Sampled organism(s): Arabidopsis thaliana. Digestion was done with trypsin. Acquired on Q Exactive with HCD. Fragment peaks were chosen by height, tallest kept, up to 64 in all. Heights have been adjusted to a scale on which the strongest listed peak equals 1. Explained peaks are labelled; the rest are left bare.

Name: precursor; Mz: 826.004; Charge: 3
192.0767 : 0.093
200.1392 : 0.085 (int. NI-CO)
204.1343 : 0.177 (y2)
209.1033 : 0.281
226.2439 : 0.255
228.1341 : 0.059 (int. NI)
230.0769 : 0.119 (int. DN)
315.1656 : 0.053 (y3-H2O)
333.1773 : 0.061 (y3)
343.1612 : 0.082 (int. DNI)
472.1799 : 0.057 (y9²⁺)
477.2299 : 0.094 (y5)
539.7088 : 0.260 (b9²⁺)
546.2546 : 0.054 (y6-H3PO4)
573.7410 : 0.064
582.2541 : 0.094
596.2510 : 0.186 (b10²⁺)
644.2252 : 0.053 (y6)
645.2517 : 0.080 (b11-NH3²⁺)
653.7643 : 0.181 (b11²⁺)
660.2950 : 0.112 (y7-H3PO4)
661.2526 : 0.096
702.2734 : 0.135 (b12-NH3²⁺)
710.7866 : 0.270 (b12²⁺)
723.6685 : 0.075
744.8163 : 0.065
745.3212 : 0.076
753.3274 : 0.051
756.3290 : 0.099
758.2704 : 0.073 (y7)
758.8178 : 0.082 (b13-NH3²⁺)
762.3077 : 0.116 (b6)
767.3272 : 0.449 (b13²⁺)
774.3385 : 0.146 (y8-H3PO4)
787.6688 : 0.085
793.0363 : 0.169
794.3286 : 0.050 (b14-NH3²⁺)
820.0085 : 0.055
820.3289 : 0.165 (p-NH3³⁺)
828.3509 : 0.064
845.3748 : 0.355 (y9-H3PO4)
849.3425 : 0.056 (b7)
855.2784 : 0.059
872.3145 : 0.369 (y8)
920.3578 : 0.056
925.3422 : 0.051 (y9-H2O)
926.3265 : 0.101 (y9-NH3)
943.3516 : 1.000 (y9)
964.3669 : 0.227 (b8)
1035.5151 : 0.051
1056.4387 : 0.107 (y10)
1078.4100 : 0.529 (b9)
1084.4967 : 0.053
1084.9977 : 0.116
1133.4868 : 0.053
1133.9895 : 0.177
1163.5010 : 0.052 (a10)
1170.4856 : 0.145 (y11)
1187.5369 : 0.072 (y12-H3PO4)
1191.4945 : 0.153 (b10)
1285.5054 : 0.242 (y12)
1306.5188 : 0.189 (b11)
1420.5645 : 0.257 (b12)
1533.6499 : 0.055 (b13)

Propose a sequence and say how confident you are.
MDREETSDNIDNIANNS(ph)GSEGK, probability 0.90; or MDREETSDNIDNIANNSGS(ph)EGK, probability 0.10

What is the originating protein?
AT-hook motif nuclear-localized protein 24 (AHL24, O49662), residues 61 to 82.

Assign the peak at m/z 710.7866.
The peak at m/z 710.7866 is the ion b12²⁺, which here means the first 12 residues (MDREETSDNIDN), charge 2+.

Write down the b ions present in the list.
b6, b7, b8, b9, b10, b11, b12 and b13.